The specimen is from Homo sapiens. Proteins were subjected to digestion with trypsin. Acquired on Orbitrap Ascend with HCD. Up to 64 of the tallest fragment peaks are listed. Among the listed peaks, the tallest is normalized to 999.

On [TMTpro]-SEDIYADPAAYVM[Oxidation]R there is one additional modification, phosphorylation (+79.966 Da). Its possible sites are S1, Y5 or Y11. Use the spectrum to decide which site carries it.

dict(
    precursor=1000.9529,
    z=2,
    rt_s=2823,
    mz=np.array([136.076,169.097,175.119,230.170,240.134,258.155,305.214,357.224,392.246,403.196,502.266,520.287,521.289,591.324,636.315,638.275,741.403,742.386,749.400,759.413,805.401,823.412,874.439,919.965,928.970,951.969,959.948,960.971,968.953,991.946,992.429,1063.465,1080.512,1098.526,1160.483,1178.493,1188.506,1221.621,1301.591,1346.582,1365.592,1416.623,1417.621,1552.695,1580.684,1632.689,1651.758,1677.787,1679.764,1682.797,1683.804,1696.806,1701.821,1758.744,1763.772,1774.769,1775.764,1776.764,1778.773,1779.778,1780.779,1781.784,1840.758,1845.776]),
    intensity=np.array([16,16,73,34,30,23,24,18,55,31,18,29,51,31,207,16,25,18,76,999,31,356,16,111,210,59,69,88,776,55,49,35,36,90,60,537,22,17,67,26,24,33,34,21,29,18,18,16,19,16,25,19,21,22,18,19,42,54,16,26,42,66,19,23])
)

The observation of b1 at 392.246, b3 at 636.315 and b4 at 749.400 is consistent with Y5 and inconsistent with S1. A modification at Y5 accounts for y7 at 823.412, b6 at 1063.465 and b7 at 1178.493, whereas one at Y11 does not. [TMTpro]-SEDIY[Phospho]ADPAAYVM[Oxidation]R, modified at Y5.

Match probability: 0.99
Ions assigned:
mz,ion
759.413,y7-CH4SO
968.953,p-CH4SO^2
1178.493,b7
823.412,y7
636.315,b3
749.400,b4
175.119,y1
1301.591,y11-CH4SO
1160.483,b7-H2O
951.969,p-H3PO4^2
392.246,b1
991.946,p-H2O^2
521.289,b2
992.429,b5
1063.465,b6
1417.621,b10
1416.623,y12-CH4SO
591.324,y5-CH4SO
403.196,internal PAAY
240.134,internal PAA
1580.684,b11
520.287,y4-CH4SO
1346.582,b9
305.214,intact tag
1365.592,y11
258.155,y2-CH4SO
1188.506,y10-CH4SO
1552.695,a11
1679.764,b12
1651.758,a12
357.224,y3-CH4SO
502.266,internal PAAYV
874.439,y8-CH4SO
136.076,imm. Y